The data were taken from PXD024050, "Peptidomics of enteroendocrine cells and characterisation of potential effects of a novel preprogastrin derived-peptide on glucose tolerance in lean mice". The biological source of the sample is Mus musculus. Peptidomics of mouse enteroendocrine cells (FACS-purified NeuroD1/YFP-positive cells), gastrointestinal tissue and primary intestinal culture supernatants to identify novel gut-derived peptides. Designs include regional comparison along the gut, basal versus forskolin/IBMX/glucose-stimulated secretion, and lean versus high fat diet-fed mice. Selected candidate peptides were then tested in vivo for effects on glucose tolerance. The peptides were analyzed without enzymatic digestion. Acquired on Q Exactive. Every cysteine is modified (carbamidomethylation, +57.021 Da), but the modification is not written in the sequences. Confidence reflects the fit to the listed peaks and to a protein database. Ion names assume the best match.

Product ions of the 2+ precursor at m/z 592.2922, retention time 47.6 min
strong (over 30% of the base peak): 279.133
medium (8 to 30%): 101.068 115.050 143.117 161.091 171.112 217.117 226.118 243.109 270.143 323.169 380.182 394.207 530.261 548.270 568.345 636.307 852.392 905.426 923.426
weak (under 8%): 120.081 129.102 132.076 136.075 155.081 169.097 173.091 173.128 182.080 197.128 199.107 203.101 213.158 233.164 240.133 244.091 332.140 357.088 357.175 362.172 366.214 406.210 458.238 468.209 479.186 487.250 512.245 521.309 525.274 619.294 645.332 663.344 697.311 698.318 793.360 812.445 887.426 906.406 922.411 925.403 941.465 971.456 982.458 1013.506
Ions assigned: y1 182.080 | y2 279.133 | y3 380.182 | y5 548.270 | y10 941.465 | b2 115.050 | b3 243.109 | b8 636.307 | y3-H2O 362.172 | y5-H2O 530.261 | b11-H2O 887.426 | internal GPA 226.118 | internal PAA 240.133 | internal PAT 270.143 | internal PGPA 323.169 | internal PGPAA 394.207 | imm. Y 136.075
Suggested sequence: GGQPGPAAPATPY (0.99)
Modified residues: none
Chemical formula: C53H78N14O17
Explained intensity: 42%
Source protein: SEC24 homolog C, COPII coat complex component (Sec24c, G3X972)
Residues: 29-41
Taxon: Mus musculus